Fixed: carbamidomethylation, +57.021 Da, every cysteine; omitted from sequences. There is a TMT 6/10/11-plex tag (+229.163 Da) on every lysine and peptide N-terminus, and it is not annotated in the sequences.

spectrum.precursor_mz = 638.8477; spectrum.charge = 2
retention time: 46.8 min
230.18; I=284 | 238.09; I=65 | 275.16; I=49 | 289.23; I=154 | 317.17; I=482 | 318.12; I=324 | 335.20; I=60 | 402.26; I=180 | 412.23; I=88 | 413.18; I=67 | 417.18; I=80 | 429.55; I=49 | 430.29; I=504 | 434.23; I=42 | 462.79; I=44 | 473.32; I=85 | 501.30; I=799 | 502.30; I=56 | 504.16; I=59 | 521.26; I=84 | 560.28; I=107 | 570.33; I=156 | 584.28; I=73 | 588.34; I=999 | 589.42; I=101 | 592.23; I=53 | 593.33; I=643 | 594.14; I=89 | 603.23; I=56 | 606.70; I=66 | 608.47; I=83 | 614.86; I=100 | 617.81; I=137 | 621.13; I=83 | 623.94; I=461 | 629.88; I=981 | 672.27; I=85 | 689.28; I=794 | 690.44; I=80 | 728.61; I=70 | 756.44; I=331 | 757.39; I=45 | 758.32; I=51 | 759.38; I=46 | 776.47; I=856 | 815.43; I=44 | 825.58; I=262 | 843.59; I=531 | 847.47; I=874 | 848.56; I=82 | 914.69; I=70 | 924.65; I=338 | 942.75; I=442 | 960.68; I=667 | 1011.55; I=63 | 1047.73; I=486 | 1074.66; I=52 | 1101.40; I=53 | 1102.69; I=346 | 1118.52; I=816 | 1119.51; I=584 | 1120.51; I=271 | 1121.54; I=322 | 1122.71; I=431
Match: SLASPASVCR (99%)
Precursor mass error: +0.0 ppm; Share of listed intensity explained: 65%; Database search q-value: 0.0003; Protein: Leukotriene A-4 hydrolase (LTA4H, P09960); Location: 9-18; Species: Homo sapiens; Neutral mass: 1275.681 Da; Stretches of unproven order: none
Annotation: 335.20 (y2) | 434.23 (y3) | 521.26 (y4) | 592.23 (y5) | 689.28 (y6) | 776.47 (y7) | 847.47 (y8) | 960.68 (y9) | 317.17 (b1) | 430.29 (b2) | 501.30 (b3) | 588.34 (b4) | 756.44 (b6) | 843.59 (b7) | 942.75 (b8) | 1102.69 (b9) | 417.18 (y3-NH3) | 504.16 (y4-NH3) | 672.27 (y6-NH3) | 758.32 (y7-H2O) | 412.23 (b2-H2O) | 570.33 (b4-H2O) | 825.58 (b7-H2O) | 924.65 (b8-H2O) | 289.23 (a1) | 402.26 (a2) | 473.32 (a3) | 560.28 (a4) | 815.43 (a7) | 1074.66 (a9) | 629.88 (prec-H2O++) | 502.30 (b3 M+1) | 589.42 (b4 M+1) | 690.44 (y6 M+1) | 757.39 (b6 M+1) | 848.56 (y8 M+1)

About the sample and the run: Sample: Homo sapiens. The sample: material: bronchoalveolar lavage fluid supernatant; mixed groups: active TB pretreatment and end of treatment in one TMT set; extract: albumin and IgG depleted, C18 StageTip fractionated peptides; fraction: fraction 4. Proteolysis was carried out with trypsin. Note that the data were acquired on Orbitrap Fusion Lumos with CID fragmentation. Low-resolution MS/MS; allow 0.5 m/z on fragment masses.